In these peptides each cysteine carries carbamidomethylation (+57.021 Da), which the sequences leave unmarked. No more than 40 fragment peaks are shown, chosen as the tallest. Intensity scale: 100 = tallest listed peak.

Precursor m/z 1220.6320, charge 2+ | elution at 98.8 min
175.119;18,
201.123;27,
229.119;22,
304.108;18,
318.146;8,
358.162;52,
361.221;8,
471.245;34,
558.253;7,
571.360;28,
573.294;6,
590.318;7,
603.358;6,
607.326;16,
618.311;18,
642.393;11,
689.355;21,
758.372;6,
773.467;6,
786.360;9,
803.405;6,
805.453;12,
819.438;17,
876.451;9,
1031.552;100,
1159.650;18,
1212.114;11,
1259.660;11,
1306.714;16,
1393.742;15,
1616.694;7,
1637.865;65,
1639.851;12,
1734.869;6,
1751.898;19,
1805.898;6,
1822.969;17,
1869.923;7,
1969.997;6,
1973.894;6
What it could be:
* DLELFANPFSFKPEYAPISVR (99%)
Mods: none
Formula: C116H170N26O32
Error: +0.8 ppm
Matched intensity: 88%
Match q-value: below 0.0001
Source protein: EPM2A interacting protein 1 (EPM2AIP1, A0AAA9T2N9)
Residues: 485-505
Stretches of unproven order: D1-L2, P8-F9, P13-E14, P17-I18, S19-V20
Peak labels: y1 at 175.12, a2 at 201.12, b2 at 229.12, b3 at 358.16, y3 at 361.22, b4 at 471.25, int(PEYAP) at 558.25, y5 at 571.36, a5 at 590.32, int(PFSFK) at 607.33, b5 at 618.31, y6 at 642.39, b6 at 689.36, b7-17 at 786.36, b7 at 803.41, y7 at 805.45, y14(2+) at 819.44, y15(2+) at 876.45, y9 at 1031.55, y10 at 1159.65, parent-17(2+) at 1212.11, y11 at 1306.71, y12 at 1393.74, y14 at 1637.87, y15-17 at 1734.87, y15 at 1751.90, y16-17 at 1805.90, y16 at 1822.97, b16 at 1869.92, y17 at 1970.00

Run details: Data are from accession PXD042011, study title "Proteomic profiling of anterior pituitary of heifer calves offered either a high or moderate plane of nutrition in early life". The analysed material came from Bos taurus. Experimental condition: material: anterior pituitary; treatment: high plane of nutrition; time: 21 weeks of age. The digest was prepared with trypsin. Instrument and fragmentation method: Q Exactive HF, HCD.